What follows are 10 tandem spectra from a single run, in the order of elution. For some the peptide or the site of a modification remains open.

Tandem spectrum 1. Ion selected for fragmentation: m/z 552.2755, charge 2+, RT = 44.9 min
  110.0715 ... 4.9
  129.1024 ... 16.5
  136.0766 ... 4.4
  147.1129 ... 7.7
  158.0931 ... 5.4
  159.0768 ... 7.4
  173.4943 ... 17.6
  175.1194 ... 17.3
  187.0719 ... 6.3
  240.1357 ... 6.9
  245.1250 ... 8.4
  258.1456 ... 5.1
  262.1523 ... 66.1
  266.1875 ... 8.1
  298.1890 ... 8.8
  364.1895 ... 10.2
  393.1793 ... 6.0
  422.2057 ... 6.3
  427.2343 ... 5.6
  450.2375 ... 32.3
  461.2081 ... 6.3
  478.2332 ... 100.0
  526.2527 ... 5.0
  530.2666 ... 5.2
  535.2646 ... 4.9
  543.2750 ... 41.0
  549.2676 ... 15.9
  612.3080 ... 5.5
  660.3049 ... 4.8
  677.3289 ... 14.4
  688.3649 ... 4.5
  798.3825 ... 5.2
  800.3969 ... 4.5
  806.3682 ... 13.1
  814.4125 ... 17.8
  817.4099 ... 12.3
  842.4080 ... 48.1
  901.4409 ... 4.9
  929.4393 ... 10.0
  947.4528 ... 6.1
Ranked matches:
* [+27.9949]-LREQGTESR, fairly confident, 85%
PTMs: formylation on the N-terminus
Elemental formula: C43H74N16O18
Explained peaks: y2 (262.1523) | b7 (842.4080) | p-H2O^2 (543.2750) | a7 (814.4125) | y1 (175.1194) | y5 (549.2676) | y6 (677.3289) | y7 (806.3682) | b8 (929.4393) | b2 (298.1890) | y2-NH3 (245.1250) | int(GT) (159.0768) | b3 (427.2343) | b5 (612.3080) | y1-NH3 (158.0931) | a8 (901.4409) | y6-NH3 (660.3049)

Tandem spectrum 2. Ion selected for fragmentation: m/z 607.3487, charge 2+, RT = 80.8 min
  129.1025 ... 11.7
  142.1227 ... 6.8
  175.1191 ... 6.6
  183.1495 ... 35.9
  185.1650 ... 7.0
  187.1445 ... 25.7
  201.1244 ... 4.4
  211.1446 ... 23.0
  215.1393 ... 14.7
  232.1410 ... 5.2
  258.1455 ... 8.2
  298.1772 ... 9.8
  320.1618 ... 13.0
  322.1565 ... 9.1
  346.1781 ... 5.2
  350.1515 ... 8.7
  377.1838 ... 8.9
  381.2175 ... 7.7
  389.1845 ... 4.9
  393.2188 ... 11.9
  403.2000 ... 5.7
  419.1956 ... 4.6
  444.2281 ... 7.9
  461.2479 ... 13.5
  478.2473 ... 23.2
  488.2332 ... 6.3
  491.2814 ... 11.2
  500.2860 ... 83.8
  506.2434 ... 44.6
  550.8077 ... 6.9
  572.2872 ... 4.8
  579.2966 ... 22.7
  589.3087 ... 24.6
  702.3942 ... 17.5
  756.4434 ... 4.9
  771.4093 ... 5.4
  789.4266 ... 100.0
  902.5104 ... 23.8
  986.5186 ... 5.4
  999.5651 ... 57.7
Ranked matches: no reliable match

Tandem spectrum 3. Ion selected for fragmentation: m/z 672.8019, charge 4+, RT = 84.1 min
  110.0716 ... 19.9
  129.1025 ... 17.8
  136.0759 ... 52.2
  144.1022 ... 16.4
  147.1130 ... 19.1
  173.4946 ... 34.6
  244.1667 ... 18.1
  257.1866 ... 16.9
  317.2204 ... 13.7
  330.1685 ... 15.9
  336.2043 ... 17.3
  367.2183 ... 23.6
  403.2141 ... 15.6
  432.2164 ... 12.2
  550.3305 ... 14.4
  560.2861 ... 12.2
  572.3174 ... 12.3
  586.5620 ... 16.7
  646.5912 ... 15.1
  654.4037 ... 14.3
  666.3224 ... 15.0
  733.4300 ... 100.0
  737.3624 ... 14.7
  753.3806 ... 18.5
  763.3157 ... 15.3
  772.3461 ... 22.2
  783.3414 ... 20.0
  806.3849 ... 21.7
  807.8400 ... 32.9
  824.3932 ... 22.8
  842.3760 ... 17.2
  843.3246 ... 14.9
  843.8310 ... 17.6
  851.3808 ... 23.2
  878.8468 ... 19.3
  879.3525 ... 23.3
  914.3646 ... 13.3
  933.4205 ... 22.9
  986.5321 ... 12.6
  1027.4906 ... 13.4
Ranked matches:
* VVHASGDASYSAGDSGDAAAQPAFTGIK and a calcium ion in place of two protons (+37.947 Da), position not fixed by the fragments, tentative, 40%
Explained peaks: y7 (733.4300) | Imm-Y (136.0759) | y7^2 (367.2183) | b19^2 13C (879.3525) | y18^2 (851.3808) | b9 (824.3932) | y16^2 (772.3461) | b9-H2O (806.3849) | Imm-H (110.0716) | b19^2 (878.8468) | y1 (147.1130) | y1-H2O (129.1025) | b18^2 13C (843.8310) | b3 (336.2043) | y18-H2O^2 (842.3760) | b7 (666.3224) | b18^2 (843.3246) | b8 (737.3624) | y3 (317.2204) | b20^2 (914.3646) | y10-NH3 (986.5321)

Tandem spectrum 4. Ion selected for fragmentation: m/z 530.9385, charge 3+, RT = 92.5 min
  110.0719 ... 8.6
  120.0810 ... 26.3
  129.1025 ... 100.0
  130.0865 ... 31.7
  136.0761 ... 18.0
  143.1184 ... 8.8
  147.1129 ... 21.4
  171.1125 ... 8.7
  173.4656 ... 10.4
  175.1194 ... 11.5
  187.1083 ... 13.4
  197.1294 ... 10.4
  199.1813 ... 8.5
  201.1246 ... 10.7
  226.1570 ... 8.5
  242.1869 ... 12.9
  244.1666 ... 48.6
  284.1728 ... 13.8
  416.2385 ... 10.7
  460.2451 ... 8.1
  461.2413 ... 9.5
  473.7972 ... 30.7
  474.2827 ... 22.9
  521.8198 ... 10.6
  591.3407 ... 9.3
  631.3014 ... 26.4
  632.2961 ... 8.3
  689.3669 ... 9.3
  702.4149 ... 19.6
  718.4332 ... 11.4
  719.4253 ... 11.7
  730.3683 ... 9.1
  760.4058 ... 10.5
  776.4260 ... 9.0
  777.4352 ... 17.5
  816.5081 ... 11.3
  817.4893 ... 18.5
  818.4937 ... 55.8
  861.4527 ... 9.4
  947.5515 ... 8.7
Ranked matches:
* K[+58.0055]SLEDVTAEYIHK, leaning, 70%
Explained peaks: y1-H2O (129.1025) | y1-NH3 (130.0865) | b5 (631.3014) | y1 (147.1129) | Imm-Y (136.0761) | y2 (284.1728) | y6 (760.4058) | y7 (861.4527) | y5 (689.3669) | b6 (730.3683) | Imm-H (110.0719)

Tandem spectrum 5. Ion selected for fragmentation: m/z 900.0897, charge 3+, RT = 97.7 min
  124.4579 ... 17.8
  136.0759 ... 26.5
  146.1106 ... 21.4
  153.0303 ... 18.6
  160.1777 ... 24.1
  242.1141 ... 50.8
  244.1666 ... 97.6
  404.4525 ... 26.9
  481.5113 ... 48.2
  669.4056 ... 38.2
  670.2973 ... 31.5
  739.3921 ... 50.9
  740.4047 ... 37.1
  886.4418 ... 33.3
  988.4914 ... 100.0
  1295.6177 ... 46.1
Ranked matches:
* TASISSSPSEGTPTVGSYGC[+58.0055]TPQSLPK as its M+1 isotope, tentative, 60%
Explained peaks: y9 (988.4914) | y2 (244.1666) | b3-H2O (242.1141) | y12 (1295.6177) | y6 (669.4056) | Imm-Y (136.0759)

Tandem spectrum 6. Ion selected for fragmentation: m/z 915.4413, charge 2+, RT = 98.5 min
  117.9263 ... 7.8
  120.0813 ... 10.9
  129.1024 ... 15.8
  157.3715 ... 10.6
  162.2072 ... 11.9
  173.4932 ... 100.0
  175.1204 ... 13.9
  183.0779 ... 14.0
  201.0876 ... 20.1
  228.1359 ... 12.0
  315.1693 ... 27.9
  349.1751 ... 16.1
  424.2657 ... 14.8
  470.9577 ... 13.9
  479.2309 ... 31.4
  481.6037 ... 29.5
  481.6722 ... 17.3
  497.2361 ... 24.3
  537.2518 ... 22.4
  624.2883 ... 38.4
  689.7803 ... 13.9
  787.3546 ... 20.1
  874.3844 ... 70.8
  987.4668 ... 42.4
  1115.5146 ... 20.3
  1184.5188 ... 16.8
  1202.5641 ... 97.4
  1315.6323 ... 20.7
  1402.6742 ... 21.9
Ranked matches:
* EALNSLSQLSYSTSS[+27.9949]SK, tentative, 40%
* EALNSLSQLSYSTSSS[+27.9949]K, tentative, 40%
* EALNSLSQLSYSTS[+27.9949]SSK, doubtful, 5%
Explained peaks (top candidate): y11 (1202.5641) | y8 (874.3844) | y9 (987.4668) | y6 (624.2883) | int(LNS) (315.1693) | b5-H2O (497.2361) | y5 (537.2518) | y13 (1402.6742) | y12 (1315.6323) | y10 (1115.5146) | b2 (201.0876) | y7 (787.3546) | y3 (349.1751) | y1-H2O (129.1024) | b2-H2O (183.0779) | int(LN) (228.1359)

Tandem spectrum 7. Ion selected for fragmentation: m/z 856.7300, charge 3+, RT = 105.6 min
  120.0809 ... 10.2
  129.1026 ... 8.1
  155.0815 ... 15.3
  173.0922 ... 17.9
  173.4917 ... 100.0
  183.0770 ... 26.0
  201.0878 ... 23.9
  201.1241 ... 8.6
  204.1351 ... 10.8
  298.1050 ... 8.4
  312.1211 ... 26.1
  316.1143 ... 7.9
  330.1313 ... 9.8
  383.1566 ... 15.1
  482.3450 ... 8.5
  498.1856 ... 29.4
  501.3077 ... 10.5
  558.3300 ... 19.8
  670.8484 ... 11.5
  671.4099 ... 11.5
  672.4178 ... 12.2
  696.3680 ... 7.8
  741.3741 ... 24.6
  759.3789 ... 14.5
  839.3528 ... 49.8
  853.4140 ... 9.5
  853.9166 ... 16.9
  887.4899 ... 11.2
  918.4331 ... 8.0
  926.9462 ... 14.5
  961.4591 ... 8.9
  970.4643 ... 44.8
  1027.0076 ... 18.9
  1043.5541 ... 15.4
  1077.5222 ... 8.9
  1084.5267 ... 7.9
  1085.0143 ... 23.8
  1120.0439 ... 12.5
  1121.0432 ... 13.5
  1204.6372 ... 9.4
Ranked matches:
* EAEADLSFDSYHSTQTDLGPSLGK, confident, 99%
PTMs: none
Elemental formula: C110H166N28O43
Explained peaks: y18^2 (970.4643) | b5-H2O (498.1856) | b3-H2O (312.1211) | b2-H2O (183.0770) | b2 (201.0878) | y6 (558.3300) | y19^2 (1027.0076) | a2 (173.0922) | y16^2 13C (853.9166) | int(GP) (155.0815) | b4-H2O (383.1566) | y17^2 (926.9462) | y21^2 (1120.0439) | y13^2 (670.8484) | y7 (671.4099) | y9 (887.4899) | y2 (204.1351) | y5 (501.3077) | Imm-F (120.0809) | b3 (330.1313) | y16^2 (853.4140) | y18-H2O^2 (961.4591) | int(LS) (201.1241) | int(EAD-H2O) (298.1050) | y1-H2O (129.1026) | y17-NH3^2 (918.4331) | int(EAD) (316.1143) | y20^2 (1084.5267)

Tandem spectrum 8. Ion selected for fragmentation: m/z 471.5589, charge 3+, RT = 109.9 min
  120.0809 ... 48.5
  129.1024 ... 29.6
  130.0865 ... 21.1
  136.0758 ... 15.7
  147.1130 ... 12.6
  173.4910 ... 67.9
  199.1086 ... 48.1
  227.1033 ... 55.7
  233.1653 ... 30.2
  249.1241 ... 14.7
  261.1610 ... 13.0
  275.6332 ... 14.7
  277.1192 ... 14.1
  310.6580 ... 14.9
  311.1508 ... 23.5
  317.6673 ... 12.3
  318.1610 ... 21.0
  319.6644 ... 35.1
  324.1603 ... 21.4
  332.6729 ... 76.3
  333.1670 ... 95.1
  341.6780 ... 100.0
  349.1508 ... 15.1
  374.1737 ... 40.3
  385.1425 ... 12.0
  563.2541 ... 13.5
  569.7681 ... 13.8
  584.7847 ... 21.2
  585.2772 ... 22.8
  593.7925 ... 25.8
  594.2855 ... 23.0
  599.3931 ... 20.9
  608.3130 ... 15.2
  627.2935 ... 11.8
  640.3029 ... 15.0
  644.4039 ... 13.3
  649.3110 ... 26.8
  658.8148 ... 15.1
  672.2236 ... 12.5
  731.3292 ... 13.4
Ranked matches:
* PEFLEDPSVLTK with a calcium ion in place of two protons (+37.947 Da) (unlocalised), tentative, 40%
Explained peaks: b2 (227.1033) | Imm-F (120.0809) | a2 (199.1086) | b3 (374.1737) | y1-H2O (129.1024) | y11-H2O^2 (649.3110) | y10^2 (593.7925) | y10-NH3^2 (585.2772) | y10-H2O^2 (584.7847) | y1-NH3 (130.0865) | y6 (644.4039) | y1 (147.1130)

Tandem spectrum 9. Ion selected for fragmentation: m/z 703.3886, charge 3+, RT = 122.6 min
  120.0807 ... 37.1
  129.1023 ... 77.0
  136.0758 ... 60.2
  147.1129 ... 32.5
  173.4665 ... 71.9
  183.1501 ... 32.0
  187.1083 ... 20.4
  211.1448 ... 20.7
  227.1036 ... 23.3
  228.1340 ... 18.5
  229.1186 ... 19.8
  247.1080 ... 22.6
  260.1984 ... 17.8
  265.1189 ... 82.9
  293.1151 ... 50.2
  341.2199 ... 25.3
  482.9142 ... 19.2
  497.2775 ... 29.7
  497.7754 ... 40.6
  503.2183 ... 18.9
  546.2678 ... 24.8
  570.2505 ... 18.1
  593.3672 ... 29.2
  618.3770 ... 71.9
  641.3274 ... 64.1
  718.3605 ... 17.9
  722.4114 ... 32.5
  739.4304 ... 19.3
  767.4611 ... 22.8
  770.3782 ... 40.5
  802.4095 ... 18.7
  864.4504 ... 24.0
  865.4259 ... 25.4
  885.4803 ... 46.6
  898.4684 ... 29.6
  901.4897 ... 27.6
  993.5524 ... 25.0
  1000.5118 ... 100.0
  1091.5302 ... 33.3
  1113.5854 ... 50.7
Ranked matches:
* [+27.9949]-RLDIDEKPLVVQLNWNK, doubtful, 30%
Explained peaks: y1-H2O (129.1023) | b5 (641.3274) | b6 (770.3782) | y1 (147.1129) | b7 (898.4684) | y7 (901.4897) | y6 (802.4095)

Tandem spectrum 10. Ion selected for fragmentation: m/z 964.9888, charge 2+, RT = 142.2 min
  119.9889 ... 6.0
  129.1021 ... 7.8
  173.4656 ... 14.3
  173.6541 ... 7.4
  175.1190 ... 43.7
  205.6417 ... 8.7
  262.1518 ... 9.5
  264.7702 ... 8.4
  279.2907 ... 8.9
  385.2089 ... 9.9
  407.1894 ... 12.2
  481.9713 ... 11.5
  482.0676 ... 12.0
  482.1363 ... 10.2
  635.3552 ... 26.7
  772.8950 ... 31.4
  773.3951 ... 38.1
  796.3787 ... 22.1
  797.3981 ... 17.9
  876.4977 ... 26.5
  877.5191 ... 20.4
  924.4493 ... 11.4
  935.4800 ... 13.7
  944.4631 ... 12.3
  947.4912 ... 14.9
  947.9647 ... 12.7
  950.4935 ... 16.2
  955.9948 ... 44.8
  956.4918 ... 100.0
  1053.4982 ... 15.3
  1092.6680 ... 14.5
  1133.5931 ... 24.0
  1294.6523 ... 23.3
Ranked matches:
* AALELFEQEGLAPYLSR, carrying a sodium ion in place of a proton (+21.982 Da) at an undetermined site, tentative, 40%
Explained peaks: p-NH3^2 (956.4918) | p-H2O^2 (955.9948) | y1 (175.1190) | y5 (635.3552) | y8 (876.4977) | y10 (1133.5931) | b12 (1294.6523) | b7 (796.3787) | b9 (1053.4982) | b4 (407.1894) | b8 (924.4493) | y2 (262.1518)

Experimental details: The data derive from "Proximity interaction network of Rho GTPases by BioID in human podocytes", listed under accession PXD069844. The origin of the sample is Homo sapiens. Sample conditions: material: immortalized podocytes, streptavidin pulldown; treatment: BioID bait Rac1; genotype: wild type. Digestion of the proteins employed trypsin. Instrument | Orbitrap Fusion.